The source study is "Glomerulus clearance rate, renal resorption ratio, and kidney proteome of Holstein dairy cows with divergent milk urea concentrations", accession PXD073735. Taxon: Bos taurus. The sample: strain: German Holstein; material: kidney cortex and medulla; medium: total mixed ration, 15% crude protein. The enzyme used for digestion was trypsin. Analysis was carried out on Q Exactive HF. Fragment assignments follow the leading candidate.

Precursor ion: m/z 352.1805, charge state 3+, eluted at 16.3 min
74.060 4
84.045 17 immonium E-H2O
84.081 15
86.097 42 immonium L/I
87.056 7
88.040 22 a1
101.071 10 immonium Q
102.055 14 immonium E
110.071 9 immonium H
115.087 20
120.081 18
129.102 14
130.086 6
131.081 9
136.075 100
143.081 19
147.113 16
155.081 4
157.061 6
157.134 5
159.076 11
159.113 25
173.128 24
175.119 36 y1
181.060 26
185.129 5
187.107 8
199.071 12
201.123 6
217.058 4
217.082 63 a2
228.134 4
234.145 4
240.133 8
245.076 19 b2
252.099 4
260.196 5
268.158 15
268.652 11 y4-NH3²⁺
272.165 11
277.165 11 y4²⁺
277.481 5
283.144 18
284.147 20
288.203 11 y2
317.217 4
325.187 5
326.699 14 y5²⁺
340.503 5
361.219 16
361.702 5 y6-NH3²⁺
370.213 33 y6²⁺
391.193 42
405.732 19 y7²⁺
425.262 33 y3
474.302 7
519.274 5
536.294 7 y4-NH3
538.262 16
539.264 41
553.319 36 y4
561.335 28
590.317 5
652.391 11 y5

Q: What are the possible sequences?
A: DEASVQHIR
Confidence in the match: secure, 99%

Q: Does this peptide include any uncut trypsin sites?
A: Count: 0.

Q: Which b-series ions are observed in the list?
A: b2.